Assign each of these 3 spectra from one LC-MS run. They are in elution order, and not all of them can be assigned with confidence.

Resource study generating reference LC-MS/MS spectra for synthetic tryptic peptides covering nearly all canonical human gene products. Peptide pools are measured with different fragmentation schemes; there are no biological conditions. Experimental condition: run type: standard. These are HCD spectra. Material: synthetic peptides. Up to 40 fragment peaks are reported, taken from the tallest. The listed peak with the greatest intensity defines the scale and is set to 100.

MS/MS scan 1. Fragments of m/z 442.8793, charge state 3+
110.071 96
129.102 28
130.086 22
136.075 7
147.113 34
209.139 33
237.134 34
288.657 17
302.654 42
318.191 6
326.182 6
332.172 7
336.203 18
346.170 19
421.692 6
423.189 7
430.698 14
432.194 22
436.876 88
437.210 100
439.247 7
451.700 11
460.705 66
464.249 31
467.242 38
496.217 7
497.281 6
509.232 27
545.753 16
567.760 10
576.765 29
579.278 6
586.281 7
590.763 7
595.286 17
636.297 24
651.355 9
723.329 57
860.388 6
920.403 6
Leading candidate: HVVMHSGDGPYK - 0.99
Calculated monoisotopic mass: 1325.6187 Da
Precursor neutral mass: 1325.616 Da
Fragment assignments:
ion	m/z
imm. H	110.071
y1-H2O	129.102
y1-NH3	130.086
imm. Y	136.075
y1	147.113
a2	209.139
b2	237.134
b5++	302.654
b3-H2O	318.191
b3	336.203
b6++	346.170
y8-H2O++	421.692
b8-H2O++	423.189
y8++	430.698
b8++	432.194
precursor-H2O+++	436.876
precursor-H2O+++ M+1	437.210
a4	439.247
b9-H2O++	451.700
b9++	460.705
y4	464.249
b4	467.242
y9++	496.217
b10++	509.232
y10++	545.753
y5	579.278
b11++	590.763
y11++	595.286
y6	636.297
y7	723.329
y8	860.388
b9	920.403

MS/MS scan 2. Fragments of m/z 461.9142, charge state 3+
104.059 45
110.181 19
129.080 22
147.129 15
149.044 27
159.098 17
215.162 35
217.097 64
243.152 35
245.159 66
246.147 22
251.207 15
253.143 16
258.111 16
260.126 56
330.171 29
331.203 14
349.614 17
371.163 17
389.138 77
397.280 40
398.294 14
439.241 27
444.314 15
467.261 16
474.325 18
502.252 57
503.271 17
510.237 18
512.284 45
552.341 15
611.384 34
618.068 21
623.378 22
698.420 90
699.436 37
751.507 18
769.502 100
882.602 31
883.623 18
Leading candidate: MQEIIASVDHIK - 0.60 or anything else - 0.40
Precursor neutral mass: 1382.721 Da
Fragment assignments:
ion	m/z
y4	512.284

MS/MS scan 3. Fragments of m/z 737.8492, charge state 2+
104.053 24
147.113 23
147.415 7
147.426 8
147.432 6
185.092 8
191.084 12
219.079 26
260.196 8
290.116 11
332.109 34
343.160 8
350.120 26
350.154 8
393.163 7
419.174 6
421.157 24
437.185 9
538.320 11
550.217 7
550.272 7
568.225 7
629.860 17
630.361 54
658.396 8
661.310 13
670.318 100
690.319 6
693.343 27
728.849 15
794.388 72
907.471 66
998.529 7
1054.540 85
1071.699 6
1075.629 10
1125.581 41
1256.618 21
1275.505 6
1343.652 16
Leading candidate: MSMAFLTC(cam)C(cam)LLK - 0.99
Calculated monoisotopic mass: 1473.6852 Da
Precursor neutral mass: 1473.684 Da
Fragment assignments:
ion	m/z
imm. M	104.053
y1	147.113
a2	191.084
b2	219.079
y2	260.196
internal-SMA	290.116
b3-H2O	332.109
b3	350.120
internal-MAF	350.154
a4	393.163
b4	421.157
internal-SMAF	437.185
b5-H2O	550.217
b5	568.225
y5	693.343
precursor-H2O++	728.849
y6	794.388
y7	907.471
y8	1054.540
y9	1125.581
y10	1256.618
y11	1343.652